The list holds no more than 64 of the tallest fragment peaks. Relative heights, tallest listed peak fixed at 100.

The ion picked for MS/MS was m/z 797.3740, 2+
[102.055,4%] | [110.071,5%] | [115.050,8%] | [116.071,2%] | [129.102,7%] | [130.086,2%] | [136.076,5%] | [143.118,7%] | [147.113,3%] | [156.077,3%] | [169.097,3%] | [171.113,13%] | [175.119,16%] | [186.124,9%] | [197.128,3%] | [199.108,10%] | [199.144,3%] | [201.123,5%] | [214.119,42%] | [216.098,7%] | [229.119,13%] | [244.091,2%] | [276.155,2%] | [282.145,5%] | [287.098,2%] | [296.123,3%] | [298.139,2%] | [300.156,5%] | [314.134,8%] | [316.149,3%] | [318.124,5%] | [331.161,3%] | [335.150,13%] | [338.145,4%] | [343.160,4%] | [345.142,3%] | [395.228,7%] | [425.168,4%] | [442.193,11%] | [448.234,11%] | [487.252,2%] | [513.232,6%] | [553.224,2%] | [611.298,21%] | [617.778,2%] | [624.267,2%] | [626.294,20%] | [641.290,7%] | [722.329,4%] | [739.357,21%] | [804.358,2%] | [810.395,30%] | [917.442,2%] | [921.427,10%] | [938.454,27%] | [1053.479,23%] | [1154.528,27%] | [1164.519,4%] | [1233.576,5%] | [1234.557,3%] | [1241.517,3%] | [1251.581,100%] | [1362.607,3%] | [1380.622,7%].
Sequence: [Carbamyl]-AVEPTDQAQYLC[Carbamidomethyl]R
Certainty: 0.99
Mods: carbamylation on the N-terminus and carbamidomethylation on C12; Formula: C66H104N20O24S; Theoretical neutral mass: 1592.7253 Da; From protein: Basement membrane-specific heparan sulfate proteoglycan core protein (HSPG2, P98160); Location: 1922-1934; Species: Homo sapiens
Ions assigned: y10 1251.581 | b2 214.119 | y6 810.395 | y7 938.454 | y9 1154.528 | y8 1053.479 | y5 739.357 | y4 611.298 | y10++ 626.294 | y1 175.119 | int VE 229.119 | int PT-CO 171.113 | y2 335.150 | int PTDQ 442.193 | y3 448.234 | y7-NH3 921.427 | int PT 199.108 | a2 186.124 | b1 115.050 | int PTD 314.134 | int DQ-CO 216.098 | int PTDQAQ 641.290 | y11 1380.622 | int PTDQA 513.232 | int VE-CO 201.123 | y10-H2O 1233.576 | y2-NH3 318.124 | immonium Y 136.076 | b3 343.160 | immonium E 102.055 | y5-NH3 722.329 | int TDQ 345.142 | y11-H2O 1362.607 | y10-NH3 1234.557 | int PTD-H2O 296.123 | y10-NH3++ 617.778 | int DQ 244.091

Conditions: Source species: Homo sapiens. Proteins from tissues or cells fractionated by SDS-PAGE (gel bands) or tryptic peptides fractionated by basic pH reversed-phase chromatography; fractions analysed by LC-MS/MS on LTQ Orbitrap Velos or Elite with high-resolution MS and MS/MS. Sample details: clinical group: histologically normal; time: adult; material: kidney; extract: basic reversed-phase peptide fractionation; method: basic reversed-phase fractionation, LTQ Orbitrap Velos; fraction: 20. Frag. method: HCD.